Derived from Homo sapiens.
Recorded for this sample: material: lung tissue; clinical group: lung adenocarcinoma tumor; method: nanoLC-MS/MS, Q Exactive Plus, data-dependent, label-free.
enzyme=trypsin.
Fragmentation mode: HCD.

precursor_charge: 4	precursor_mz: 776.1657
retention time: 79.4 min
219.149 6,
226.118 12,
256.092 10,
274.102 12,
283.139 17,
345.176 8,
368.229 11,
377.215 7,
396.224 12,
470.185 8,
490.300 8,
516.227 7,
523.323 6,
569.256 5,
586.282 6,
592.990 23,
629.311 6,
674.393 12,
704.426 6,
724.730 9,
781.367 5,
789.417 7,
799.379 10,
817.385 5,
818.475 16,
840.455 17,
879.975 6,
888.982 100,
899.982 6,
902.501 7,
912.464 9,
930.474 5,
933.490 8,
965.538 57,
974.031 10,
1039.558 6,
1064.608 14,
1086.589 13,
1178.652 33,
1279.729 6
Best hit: IADTN[Deamidated]ITSIPQGLPPSLTELHLDGNKISR
Confidence: fairly confident, 90%
Mods: deamidation on N5
Theoretical neutral mass: 3100.6404 Da
Mass error: -2.2 ppm
Matched intensity: 55%
Protein match: Decorin (DCN, P07585)
Location: 207-235
Neutral mass: 3100.634 Da
Assigned peaks:
y6: 674.39
y7: 789.42
y8: 902.50
y9: 1039.56
y15++: 840.46
y16++: 888.98
y16+++: 592.99
y18++: 974.03
y20++: 1086.59
y20+++: 724.73
b5: 516.23
b6: 629.31
b8: 817.39
b9: 930.47
y16-H2O++: 879.98
b8-H2O: 799.38
b9-H2O: 912.46
internal PQ: 226.12
internal PQG: 283.14
internal IPQG: 396.22